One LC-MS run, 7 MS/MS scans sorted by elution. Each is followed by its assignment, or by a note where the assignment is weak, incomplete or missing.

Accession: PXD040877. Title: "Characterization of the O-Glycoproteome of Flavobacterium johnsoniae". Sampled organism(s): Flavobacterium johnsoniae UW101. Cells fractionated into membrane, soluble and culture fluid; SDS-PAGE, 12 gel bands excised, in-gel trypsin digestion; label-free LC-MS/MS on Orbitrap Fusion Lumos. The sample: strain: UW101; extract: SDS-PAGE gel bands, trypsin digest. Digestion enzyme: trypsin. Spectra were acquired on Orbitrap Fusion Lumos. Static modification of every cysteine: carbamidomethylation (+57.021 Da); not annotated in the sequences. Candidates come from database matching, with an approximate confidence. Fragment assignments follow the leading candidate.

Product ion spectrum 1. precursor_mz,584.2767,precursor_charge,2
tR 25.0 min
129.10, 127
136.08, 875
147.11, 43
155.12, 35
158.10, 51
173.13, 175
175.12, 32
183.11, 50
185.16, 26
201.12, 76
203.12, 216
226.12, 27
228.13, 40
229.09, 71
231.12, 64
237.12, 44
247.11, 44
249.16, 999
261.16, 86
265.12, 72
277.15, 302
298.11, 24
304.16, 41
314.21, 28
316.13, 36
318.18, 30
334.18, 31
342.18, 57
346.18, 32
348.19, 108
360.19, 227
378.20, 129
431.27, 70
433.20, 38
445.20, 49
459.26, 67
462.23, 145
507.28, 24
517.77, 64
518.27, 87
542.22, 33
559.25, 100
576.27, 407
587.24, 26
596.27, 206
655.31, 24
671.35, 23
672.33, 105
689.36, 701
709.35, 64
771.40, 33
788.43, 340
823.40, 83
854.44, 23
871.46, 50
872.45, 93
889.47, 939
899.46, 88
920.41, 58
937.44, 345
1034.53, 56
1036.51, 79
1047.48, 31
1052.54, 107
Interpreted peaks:
- Y immonium, 136.08
- y7, 937.44
- a2, 203.12
- y4, 596.27
- y6, 823.40
- y8, 1036.51
- b2, 231.12
- y5, 709.35
- y7-NH3, 920.41
- int NNI, 342.18
- y2, 304.16
- y3, 433.20
- y5-H2O^2+, 346.18
- y1, 175.12
Proposed peptide: MVNNIYEER 99%
PTMs: none
Another precursor seems to contribute: LYTVINNSNK, 2+, precursor 583.31. Ions: y1 147.11, y2 261.16, b2 277.15, y3 348.19, b3 378.20, y4 462.23, y5 576.27, y6 689.36, y7 788.43, y8 889.47, y9 1052.54

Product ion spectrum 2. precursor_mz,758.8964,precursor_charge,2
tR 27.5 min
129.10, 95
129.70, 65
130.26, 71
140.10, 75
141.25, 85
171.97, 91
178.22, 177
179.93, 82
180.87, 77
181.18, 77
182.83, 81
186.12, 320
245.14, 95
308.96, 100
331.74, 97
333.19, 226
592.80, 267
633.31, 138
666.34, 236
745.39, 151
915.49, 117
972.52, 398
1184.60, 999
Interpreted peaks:
- y12, 1184.60
- y10, 972.52
- b2, 186.12
- y12^2+, 592.80
- y13^2+, 666.34
- b3, 333.19
- y7, 745.39
- y9, 915.49
Proposed peptide: GKFPDGGLINGATNR 90%
PTMs: none

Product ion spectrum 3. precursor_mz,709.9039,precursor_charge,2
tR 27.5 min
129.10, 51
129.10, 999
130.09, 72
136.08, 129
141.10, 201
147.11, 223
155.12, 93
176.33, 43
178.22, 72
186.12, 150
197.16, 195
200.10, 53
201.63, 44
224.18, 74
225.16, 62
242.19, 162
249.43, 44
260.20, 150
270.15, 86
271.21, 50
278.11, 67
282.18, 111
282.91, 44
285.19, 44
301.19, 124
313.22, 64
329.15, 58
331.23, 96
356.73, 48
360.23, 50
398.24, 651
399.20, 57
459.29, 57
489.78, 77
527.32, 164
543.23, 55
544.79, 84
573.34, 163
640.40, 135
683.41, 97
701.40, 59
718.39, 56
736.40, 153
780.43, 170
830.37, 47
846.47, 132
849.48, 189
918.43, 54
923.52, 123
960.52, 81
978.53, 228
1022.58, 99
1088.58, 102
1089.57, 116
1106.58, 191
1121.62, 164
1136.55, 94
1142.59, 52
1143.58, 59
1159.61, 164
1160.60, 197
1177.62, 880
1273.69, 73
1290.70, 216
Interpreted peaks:
- y1-H2O, 129.10
- y10, 1177.62
- y8, 978.53
- y1, 147.11
- y11, 1290.70
- y10-NH3, 1160.60
- y9, 1106.58
- y7, 849.48
- b10, 1159.61
- y5, 573.34
- b2, 242.19
- y6, 736.40
- y2, 260.20
- b7, 846.47
- Y immonium, 136.08
- y9-NH3, 1089.57
- b9, 1088.58
- b6, 683.41
- y3, 331.23
- b9^2+, 544.79
- b8, 960.52
- b2-H2O, 224.18
- y11-NH3, 1273.69
- y1-NH3, 130.09
- int YN, 278.11
- b3, 313.22
- b2-NH3, 225.16
- precursor-NH3^2+, 701.40
- b10-NH3 iso1, 1143.58
- int AQE, 329.15
- y4, 459.29
- int AQ, 200.10
- b10-NH3, 1142.59
Proposed peptide: KIAQELYNQALK 99%
PTMs: none

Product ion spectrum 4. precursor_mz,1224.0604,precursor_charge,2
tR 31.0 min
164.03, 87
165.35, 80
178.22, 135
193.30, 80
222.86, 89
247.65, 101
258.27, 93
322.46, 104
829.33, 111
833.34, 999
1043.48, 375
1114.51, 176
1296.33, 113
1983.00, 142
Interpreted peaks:
- y7, 833.34
- y9, 1043.48
- y10, 1114.51
Proposed peptide: MAITAASDTNQTQAPIPPCGSCR 60%

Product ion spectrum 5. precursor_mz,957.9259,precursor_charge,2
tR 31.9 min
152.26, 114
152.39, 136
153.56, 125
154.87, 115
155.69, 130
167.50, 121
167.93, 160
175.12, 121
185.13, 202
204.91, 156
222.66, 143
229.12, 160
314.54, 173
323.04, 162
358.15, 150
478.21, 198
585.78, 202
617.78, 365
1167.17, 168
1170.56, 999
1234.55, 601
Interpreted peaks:
- y12-CH4SO, 1170.56
- y12, 1234.55
- y12^2+, 617.78
- y12-CH4SO^2+, 585.78
- b2, 185.13
- y4, 478.21
- y1, 175.12
Proposed peptide: ALEYGM[+15.9949]PPTSGM[+15.9949]GIGMDR 60%

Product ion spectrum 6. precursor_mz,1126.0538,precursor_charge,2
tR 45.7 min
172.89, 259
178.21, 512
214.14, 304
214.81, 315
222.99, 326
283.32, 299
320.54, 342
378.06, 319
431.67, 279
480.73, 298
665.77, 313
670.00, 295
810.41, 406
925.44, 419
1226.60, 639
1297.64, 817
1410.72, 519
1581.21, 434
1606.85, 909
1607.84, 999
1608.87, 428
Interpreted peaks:
- y16 iso1, 1607.84
- y16, 1606.85
- y13, 1297.64
- y12, 1226.60
- y14, 1410.72
- y9, 925.44
- y8, 810.41
Proposed peptide: DNGPFNPVLATTVDYTGLSGGR 90%
PTMs: none

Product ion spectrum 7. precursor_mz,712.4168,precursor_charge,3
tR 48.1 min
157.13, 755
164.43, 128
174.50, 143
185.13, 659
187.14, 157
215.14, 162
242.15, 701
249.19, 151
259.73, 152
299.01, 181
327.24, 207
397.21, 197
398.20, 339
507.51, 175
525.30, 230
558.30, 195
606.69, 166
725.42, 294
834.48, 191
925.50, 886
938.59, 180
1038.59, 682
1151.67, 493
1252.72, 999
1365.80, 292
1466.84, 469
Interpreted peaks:
- y11, 1252.72
- y8, 925.50
- a2, 157.13
- b3, 242.15
- y9, 1038.59
- b2, 185.13
- y10, 1151.67
- y13, 1466.84
- y6, 725.42
- y12, 1365.80
- y4, 525.30
- y3, 397.21
- int LT, 215.14
- int LT-CO, 187.14
Proposed peptide: LAGINSLTITLLAESLKSYK 99%
PTMs: none